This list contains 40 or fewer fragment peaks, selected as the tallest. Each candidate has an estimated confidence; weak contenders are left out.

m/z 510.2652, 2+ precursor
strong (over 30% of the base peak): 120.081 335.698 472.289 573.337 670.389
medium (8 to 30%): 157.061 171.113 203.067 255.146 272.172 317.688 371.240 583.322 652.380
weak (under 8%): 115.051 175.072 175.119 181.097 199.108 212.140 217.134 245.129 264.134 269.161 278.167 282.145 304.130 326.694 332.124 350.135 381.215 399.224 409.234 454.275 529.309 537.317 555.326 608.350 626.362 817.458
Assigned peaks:
* 120.08 = F immonium
* 171.11 = internal-PT-CO
* 175.07 = a2
* 175.12 = y1
* 181.10 = internal-PT-H2O
* 199.11 = internal-PT
* 203.07 = b2
* 217.13 = internal-FP-CO
* 245.13 = internal-FP
* 255.15 = y2-NH3
* 272.17 = y2
* 278.17 = y5-H2O++
* 326.69 = y6-H2O++
* 332.12 = b3-H2O
* 335.70 = y6++
* 350.14 = b3
* 371.24 = y3
* 399.22 = internal-PTTV
* 409.23 = y7++
* 454.28 = y4-H2O
* 472.29 = y4
* 555.33 = y5-H2O
* 573.34 = y5
* 652.38 = y6-H2O
* 670.39 = y6
* 817.46 = y7
First choice: SDFPTTVPR (99%)
Mods: none | Matched intensity: 89% | Bond coverage: 7 of 8 | Source protein: Alsin (ALS2, Q96Q42) | Position in protein: 594-602 | Protein's organism: Homo sapiens | Observed mass: 1018.516 Da

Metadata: Source organism: Homo sapiens. The method of fragmentation was HCD.